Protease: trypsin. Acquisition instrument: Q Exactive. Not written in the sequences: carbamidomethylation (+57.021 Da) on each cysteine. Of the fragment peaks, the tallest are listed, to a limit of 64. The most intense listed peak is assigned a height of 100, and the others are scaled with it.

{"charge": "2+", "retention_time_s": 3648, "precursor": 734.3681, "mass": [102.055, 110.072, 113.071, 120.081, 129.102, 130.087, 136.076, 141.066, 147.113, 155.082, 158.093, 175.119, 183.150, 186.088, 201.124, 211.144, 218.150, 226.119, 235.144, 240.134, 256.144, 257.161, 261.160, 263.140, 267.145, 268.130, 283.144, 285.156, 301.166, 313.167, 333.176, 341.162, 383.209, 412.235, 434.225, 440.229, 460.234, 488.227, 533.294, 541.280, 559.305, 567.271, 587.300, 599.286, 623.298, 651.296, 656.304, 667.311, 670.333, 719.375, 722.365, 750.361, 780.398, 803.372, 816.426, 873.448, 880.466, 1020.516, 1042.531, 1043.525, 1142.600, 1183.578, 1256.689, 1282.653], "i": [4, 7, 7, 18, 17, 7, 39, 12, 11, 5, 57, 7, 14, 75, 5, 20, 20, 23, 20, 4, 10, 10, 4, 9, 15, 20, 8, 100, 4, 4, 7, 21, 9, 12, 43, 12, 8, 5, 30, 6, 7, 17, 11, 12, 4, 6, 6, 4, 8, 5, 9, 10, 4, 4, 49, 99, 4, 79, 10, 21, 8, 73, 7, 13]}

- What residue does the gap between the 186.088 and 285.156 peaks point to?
  The residue matching the gap of 99.068 is valine (V), residue mass 99.068.

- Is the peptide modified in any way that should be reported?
  The answer is no.

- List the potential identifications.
  * NAVYFGPWVTDAK - 99%

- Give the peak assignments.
  285.16 -> b3, 873.45 -> y8, 1020.52 -> y9, 186.09 -> b2, 1183.58 -> y10, 158.09 -> a2, 816.43 -> y7, 434.23 -> y4, 136.08 -> imm Y, 533.29 -> y5, 341.16 -> internal GPW, 268.13 -> b3-17, 235.14 -> internal VY-28, 218.15 -> y2, 120.08 -> imm F, 129.10 -> y1-18, 267.15 -> b3-18, 1282.65 -> y11, 599.29 -> internal PWVTD, 440.23 -> internal GPWV, 147.11 -> y1, 257.16 -> a3, 383.21 -> internal PWV, 263.14 -> internal VY, 333.18 -> y3, 130.09 -> y1-17, 155.08 -> internal GP, 719.38 -> y6, 488.23 -> internal FGPW, 201.12 -> y2-17

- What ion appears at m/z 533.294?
  m/z 533.294 is labelled y5, which refers to the last 5 residues (VTDAK), charge 1+.

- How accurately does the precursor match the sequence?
  With a calculated m/z of 734.3670, the error comes to +1.5 ppm.